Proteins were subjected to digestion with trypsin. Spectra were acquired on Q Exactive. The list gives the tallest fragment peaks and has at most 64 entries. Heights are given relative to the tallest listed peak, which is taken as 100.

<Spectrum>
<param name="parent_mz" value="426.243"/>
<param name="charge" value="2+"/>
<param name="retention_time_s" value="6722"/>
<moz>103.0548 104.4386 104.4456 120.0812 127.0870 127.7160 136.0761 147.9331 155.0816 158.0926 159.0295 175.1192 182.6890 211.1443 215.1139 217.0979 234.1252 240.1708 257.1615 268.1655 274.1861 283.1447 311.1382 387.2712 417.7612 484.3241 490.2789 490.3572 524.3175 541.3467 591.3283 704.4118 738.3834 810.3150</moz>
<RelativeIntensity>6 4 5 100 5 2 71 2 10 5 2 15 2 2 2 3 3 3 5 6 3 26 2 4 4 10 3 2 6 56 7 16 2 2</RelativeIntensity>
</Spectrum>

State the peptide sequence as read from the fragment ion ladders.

The precursor at m/z 426.243 with charge 2+ has a neutral mass of 850.471 Da.

The y-ion series, read from the C-terminus, with a start of 19.018 (water plus a proton):
y1 175.1192: +156.1014 = R
y2 274.1861: +99.0669 = V
y3 387.2712: +113.0851 = L/I
y4 484.3241: +97.0529 = P
y5 541.3467: +57.0226 = G
y6 704.4118: +163.0651 = Y
Whole peptide (MH+) minus the last y ion: 147.07 = F

Match: FYGPLVR, calculated mass 850.470 Da. These steps cannot tell L from I.

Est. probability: 0.99
Assignments: 175.1192 is y1 | 274.1861 is y2 | 387.2712 is y3 | 484.3241 is y4 | 541.3467 is y5 | 704.4118 is y6 | 311.1382 is b2 | 158.0926 is y1-NH3 | 257.1615 is y2-NH3 | 524.3175 is y5-NH3 | 283.1447 is a2 | 127.0870 is internal-GP-CO | 155.0816 is internal-GP | 211.1443 is internal-PL | 268.1655 is internal-GPL | 120.0812 is imm. F | 136.0761 is imm. Y